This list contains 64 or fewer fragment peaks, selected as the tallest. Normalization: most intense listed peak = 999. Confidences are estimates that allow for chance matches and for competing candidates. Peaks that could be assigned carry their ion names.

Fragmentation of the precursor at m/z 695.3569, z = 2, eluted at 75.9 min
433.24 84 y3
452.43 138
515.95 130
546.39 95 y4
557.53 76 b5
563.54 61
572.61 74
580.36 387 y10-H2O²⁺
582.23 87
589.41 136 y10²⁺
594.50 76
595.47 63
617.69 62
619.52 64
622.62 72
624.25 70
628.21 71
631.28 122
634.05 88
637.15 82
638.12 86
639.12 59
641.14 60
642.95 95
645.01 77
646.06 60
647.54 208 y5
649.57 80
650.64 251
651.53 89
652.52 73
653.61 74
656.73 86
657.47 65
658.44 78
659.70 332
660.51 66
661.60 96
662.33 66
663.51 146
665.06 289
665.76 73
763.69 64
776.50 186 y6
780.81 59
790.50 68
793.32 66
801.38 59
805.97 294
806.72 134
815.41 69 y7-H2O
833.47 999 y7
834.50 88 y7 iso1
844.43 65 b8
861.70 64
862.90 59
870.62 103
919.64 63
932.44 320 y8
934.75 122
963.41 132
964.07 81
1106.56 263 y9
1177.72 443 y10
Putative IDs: {"VIAC(+71.04)VGETLEER": "90%"}
Precursor error: +1.6 ppm
Intensity explained: 41%
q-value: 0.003
Source protein: Triosephosphate isomerase, cytosolic (CTIMC, P48491)
Location: 124-135
Species: Arabidopsis thaliana
Stretches of unproven order: V1-I2, E10-R12

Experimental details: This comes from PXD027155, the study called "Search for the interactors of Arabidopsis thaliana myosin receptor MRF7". In terms of species, the sample is from Arabidopsis thaliana. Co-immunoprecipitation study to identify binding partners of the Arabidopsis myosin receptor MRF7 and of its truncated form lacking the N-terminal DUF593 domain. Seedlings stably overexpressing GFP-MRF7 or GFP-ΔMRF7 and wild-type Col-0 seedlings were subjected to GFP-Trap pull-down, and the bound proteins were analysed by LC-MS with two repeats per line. Recorded for this sample: strain: Col-0; material: whole seedlings; genotype: wild type; treatment: GFP-Trap pull-down; time: 2 weeks; medium: half-strength MS agar; extract: GFP-Trap co-immunoprecipitate, in-gel trypsin digest. The enzyme used for digestion was trypsin. Precursors were fragmented using CID; instrument: LTQ Orbitrap Velos. MS2 resolution: low (0.5 m/z tolerance).